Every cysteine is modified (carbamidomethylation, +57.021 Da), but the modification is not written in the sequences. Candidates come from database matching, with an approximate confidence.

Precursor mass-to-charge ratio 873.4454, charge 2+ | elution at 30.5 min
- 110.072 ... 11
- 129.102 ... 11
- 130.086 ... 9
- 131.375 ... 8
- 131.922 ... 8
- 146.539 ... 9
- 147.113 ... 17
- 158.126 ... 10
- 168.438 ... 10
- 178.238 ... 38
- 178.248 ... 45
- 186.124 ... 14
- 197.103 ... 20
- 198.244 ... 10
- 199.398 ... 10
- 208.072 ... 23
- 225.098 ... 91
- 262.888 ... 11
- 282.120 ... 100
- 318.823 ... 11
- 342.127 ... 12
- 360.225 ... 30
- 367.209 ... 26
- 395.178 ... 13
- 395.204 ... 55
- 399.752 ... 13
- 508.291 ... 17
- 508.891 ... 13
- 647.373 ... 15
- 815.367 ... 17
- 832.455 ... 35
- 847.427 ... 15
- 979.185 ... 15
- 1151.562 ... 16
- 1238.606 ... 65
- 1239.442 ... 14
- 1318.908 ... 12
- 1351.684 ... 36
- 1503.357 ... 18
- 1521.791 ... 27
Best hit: SHGILSM[+31.9898]GVGQSSLNVK (prob. 90%)
PTMs: dioxidation on M7; Monoisotopic mass: 1744.8778 Da; Explained intensity: 64%; Backbone bonds with an ion: 10 of 16; Precursor neutral mass: 1744.876 Da; Stretches of unproven order: S1-H2, M7-G8, G10-Q11, S12-L14, N15-V16
Annotated peaks:
- 110.072 ... 11 imm. H
- 129.102 ... 11 y1-H2O
- 130.086 ... 9 y1-NH3
- 131.375 ... 8 ?
- 131.922 ... 8 ?
- 146.539 ... 9 ?
- 147.113 ... 17 y1
- 158.126 ... 10 ?
- 168.438 ... 10 ?
- 178.238 ... 38 ?
- 178.248 ... 45 ?
- 186.124 ... 14 ?
- 197.103 ... 20 a2
- 198.244 ... 10 ?
- 199.398 ... 10 ?
- 208.072 ... 23 ?
- 225.098 ... 91 b2
- 262.888 ... 11 ?
- 282.120 ... 100 b3
- 318.823 ... 11 ?
- 342.127 ... 12 ?
- 360.225 ... 30 y3
- 367.209 ... 26 a4
- 395.178 ... 13 ?
- 395.204 ... 55 b4
- 399.752 ... 13 ?
- 508.291 ... 17 b5
- 508.891 ... 13 ?
- 647.373 ... 15 y6
- 815.367 ... 17 b8
- 832.455 ... 35 y8
- 847.427 ... 15 ?
- 979.185 ... 15 ?
- 1151.562 ... 16 y11
- 1238.606 ... 65 y12
- 1239.442 ... 14 ?
- 1318.908 ... 12 ?
- 1351.684 ... 36 y13
- 1503.357 ... 18 ?
- 1521.791 ... 27 y15

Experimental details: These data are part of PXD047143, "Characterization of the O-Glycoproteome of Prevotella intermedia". Source organism: Prevotella intermedia ATCC 25611 = DSM 20706. Experimental condition: strain: ATCC 25611. The proteins underwent trypsin digestion. MS instrument: Orbitrap Fusion Lumos | fragmentation: HCD.